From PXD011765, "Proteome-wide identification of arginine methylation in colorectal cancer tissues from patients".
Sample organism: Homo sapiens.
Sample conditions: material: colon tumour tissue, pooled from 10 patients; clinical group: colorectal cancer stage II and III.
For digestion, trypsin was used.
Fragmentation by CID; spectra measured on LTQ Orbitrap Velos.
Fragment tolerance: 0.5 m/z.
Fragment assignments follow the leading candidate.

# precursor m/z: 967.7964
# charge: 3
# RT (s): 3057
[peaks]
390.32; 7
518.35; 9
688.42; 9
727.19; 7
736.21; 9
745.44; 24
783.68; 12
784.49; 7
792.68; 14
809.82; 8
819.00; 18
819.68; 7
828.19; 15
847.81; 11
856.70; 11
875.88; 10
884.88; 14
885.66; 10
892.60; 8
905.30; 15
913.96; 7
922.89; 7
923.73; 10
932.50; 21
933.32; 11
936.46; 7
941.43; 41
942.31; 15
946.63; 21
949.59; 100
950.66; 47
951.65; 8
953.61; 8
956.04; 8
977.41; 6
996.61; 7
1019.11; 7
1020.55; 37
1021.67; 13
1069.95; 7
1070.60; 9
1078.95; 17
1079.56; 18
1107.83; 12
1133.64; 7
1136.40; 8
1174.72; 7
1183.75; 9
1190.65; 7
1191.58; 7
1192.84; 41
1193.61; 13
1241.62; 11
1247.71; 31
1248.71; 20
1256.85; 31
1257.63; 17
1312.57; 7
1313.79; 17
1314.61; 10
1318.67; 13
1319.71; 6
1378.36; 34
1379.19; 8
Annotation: no ion series assigned
Proposed peptides: not identified
Neutral mass: 2900.367 Da